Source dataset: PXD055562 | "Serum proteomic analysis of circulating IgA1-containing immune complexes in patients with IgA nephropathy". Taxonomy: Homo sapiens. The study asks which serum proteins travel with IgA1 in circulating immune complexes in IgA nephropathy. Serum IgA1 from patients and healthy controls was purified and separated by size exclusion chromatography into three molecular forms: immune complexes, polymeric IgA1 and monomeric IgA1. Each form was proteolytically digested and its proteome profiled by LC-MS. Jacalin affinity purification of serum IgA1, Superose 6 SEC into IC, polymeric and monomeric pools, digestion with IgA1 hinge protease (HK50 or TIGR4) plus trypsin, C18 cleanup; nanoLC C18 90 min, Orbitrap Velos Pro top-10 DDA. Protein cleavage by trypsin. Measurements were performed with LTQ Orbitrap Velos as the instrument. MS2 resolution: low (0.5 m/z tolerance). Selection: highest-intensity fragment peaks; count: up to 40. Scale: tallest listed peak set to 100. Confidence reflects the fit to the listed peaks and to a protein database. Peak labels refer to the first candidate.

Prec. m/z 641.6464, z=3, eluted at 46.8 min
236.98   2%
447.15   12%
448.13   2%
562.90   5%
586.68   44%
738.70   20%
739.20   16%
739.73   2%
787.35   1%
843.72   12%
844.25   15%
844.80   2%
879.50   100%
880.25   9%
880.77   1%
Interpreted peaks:
| m/z | ion |
|---|---|
| 236.98 | y2 |
| 447.15 | y4 |
| 448.13 | y4 isotope |
| 562.90 | b16 3+ |
| 586.68 | b17 3+ |
| 738.70 | b14 2+ |
| 739.20 | b7 |
| 844.25 | b16 2+ |
| 879.50 | b17 2+ |
Proposed sequence: KGDTFSCMVGHEALPLAF (90%)
Modifications: none
Elemental formula: C86H131N21O25S2
Source protein: Immunoglobulin heavy constant alpha 1 (IGHA1, P01876)
Location: 307-324
Organism: Homo sapiens
Neutral mass: 1921.917 Da
Peptide ends: one end was not made by the enzyme